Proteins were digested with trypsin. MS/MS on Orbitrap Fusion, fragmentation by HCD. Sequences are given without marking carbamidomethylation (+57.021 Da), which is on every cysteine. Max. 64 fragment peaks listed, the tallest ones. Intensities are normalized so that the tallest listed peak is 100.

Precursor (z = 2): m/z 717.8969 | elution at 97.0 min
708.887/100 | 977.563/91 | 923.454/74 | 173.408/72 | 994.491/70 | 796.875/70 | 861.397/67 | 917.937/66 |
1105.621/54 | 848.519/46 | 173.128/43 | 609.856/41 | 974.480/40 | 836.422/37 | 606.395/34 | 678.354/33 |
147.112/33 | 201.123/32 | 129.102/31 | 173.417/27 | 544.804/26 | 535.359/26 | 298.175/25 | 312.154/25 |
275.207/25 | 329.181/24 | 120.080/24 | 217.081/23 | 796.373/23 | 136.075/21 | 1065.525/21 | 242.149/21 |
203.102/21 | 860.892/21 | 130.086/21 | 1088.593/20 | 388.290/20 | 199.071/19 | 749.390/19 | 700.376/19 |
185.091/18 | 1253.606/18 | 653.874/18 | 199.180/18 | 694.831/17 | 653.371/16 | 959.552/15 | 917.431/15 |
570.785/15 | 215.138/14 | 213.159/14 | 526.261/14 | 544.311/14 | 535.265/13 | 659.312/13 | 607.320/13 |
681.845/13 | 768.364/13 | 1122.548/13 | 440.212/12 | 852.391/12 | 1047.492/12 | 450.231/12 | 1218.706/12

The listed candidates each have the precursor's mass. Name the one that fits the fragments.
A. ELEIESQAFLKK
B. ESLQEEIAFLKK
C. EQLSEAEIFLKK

Choose B, ESLQEEIAFLKK.

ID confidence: 0.99
Identified fragments: 120.080 (immonium F), 129.102 (y1-18), 130.086 (y1-17), 147.112 (y1), 199.071 (b2-18), 217.081 (b2), 275.207 (y2), 312.154 (b3-18), 329.181 (internal-SLQ), 388.290 (y3), 440.212 (b4-18), 535.359 (y4), 544.311 (y9-18^2), 544.804 (y9-17^2), 606.395 (y5), 609.856 (y10^2), 653.371 (y11^2), 653.874 (y11^2 13C), 708.887 (precursor-18^2), 848.519 (y7), 959.552 (y8-18), 977.563 (y8), 1047.492 (b9), 1088.593 (y9-17), 1105.621 (y9), 1218.706 (y10)